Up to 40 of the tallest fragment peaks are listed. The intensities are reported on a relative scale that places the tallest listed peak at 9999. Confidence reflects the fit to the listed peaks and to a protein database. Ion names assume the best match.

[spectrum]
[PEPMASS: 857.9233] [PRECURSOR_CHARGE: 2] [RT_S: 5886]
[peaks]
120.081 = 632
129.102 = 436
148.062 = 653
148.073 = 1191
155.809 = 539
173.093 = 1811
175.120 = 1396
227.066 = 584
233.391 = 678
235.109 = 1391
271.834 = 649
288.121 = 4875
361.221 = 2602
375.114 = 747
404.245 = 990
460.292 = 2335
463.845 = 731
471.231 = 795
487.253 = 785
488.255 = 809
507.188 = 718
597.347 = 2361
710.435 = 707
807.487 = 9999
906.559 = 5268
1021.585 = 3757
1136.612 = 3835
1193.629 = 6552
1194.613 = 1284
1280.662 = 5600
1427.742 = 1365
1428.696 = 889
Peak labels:
m/z 175.120: y1
m/z 361.221: y3
m/z 460.292: y4
m/z 597.347: y5
m/z 710.435: y6
m/z 807.487: y7
m/z 906.559: y8
m/z 1021.585: y9
m/z 1136.612: y10
m/z 1193.629: y11
m/z 1280.662: y12
m/z 1427.742: y13
m/z 173.093: b2
m/z 288.121: b3
m/z 235.109: int(FS)
m/z 375.114: int(SGN(deam)D)
m/z 120.081: imm F
Best match: TADFSGN(deam)DVPLHVSVR
Reliability: 0.99
Alternative assignments: none found
Calculated monoisotopic mass: 1713.8322 Da
Precursor error: -0.1 ppm
Share of listed intensity explained: 82%
Backbone bonds with an ion: 13 of 15
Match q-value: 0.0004
Measured neutral mass: 1713.832 Da

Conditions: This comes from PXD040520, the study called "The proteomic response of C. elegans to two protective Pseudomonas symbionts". Sample organism: Caenorhabditis elegans. enzyme=trypsin. Instrument = Orbitrap Fusion Lumos; fragmentation = HCD.